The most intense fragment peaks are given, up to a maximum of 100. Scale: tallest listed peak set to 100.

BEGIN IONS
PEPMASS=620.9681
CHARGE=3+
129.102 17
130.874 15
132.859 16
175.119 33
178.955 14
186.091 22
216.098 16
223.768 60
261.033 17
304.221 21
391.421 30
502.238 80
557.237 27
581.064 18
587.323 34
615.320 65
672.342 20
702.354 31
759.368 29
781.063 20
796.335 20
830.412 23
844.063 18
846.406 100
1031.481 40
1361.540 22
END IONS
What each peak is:
175.12	y1+
216.10	internal SQ
502.24	b5+
587.32	a6+
615.32	b6+
672.34	y6+
702.35	b7+
759.37	y7+
830.41	b8+
846.41	y8+
1031.48	y10+
Possible peptides:
1. RSGSNISQGQSSTGHTTR, high
Mods: none | Chemical formula: C71H121N29O30 | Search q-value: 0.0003 | Protein: PAB1-binding protein 1 (PBP1, P53297) | Position in protein: 450-467 | Stretches of unproven order: R1-N5, G9-Q10, T13-T17

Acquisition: Species in the dataset: Chlamydomonas reinhardtii and Saccharomyces cerevisiae. The sample: material: cell lysate; medium: full medium with 2% glucose; extract: GFP-Trap co-immunoprecipitation, on-bead tryptic digest. Digest: trypsin. Instrument for these spectra: Q Exactive HF. Processing: isotope clusters collapsed and converted to charge 1; other peaks left as measured.